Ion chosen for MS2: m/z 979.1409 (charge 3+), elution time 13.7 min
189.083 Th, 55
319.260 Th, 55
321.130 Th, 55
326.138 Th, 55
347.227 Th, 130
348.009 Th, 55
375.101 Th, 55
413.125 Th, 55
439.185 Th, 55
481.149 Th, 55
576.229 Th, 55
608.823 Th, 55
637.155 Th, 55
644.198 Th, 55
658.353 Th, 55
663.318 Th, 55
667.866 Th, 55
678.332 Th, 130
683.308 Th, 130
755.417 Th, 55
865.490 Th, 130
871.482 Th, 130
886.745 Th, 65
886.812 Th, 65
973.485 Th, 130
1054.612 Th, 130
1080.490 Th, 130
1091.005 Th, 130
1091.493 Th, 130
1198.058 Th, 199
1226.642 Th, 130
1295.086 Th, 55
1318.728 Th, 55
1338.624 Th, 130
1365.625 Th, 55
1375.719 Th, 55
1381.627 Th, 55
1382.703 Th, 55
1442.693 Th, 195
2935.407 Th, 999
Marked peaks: y3 +SIK 347.227; y7 755.417; y12 1226.642; y13(2+) +E 678.332; y14 +S 1442.693; b9 1080.490; b12 +GEV 1365.625; b12(2+) 683.308; b20(2+) 1091.005; b22(2+) +VD 1198.058; b24(2+) +GH 1295.086; b25(2+) +S 1338.624; precursor 2935.407
Best match: YDSTHGQYKGEVKSEGDSLVVDGHSIK
ID confidence: 0.90
Mods: none
Elemental formula: C126H195N35O46
Error: +0.5 ppm
Explained intensity: 57%
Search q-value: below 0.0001

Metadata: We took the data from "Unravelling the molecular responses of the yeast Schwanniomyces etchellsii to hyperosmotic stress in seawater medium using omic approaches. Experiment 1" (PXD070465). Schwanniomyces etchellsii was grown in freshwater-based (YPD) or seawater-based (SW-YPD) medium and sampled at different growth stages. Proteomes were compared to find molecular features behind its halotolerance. The sample: organism: Schwanniomyces etchellsii; strain: CECT 11406; material: yeast cells. Digestion enzyme: trypsin. Analysis was carried out on TripleTOF 6600+.